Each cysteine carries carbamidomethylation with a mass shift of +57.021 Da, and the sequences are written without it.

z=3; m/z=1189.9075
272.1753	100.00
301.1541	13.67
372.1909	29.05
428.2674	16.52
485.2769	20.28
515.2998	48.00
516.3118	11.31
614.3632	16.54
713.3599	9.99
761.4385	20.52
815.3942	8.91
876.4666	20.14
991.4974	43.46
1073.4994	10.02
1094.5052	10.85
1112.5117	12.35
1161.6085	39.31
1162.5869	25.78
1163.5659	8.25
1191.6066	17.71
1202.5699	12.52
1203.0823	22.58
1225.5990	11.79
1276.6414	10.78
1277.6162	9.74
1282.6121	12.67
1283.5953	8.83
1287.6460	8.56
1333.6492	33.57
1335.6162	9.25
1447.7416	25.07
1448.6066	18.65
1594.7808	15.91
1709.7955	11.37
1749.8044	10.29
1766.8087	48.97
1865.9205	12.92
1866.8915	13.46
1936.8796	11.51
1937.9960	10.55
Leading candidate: TAQAIFDDSYLGYSVAVGDFNGDGIDDFVSGVPR
Reliability: 0.99
Could also be: none in contention
Modifications: none; Formula: C159H231N39O55; Theoretical neutral mass: 3566.6478 Da; Mass error: +14.8 ppm; Intensity explained: 68%; Bond coverage: 19 of 33; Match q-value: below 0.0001; Protein match: Integrin alpha-V (ITGAV, P06756); Position in protein: 242-275; Protein's organism: Homo sapiens; Observed mass: 3566.701 Da; Order not fixed by the main ion series: T1-Q3, F6-Y10, Y13-V17, F20-N21, G24-I25, G31-V32, P33-R34
Fragment matches: y2 = 272.1753; y4 = 428.2674; y5 = 515.2998; y6 = 614.3632; y7 = 761.4385; y8 = 876.4666; y9 = 991.4974; y11 = 1161.6085; y12 = 1276.6414; y13 = 1333.6492; y15 = 1594.7808; y16 = 1709.7955; y17 = 1766.8087; b3 = 301.1541; b4 = 372.1909; b5 = 485.2769; b10 = 1112.5117; b11 = 1225.5990; b12 = 1282.6121; y17-NH3 = 1749.8044; b10-H2O = 1094.5052

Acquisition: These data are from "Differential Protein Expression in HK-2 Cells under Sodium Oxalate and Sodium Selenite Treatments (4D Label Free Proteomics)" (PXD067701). Source species: Homo sapiens. Digestion enzyme: trypsin. Acquisition: HCD on Q Exactive.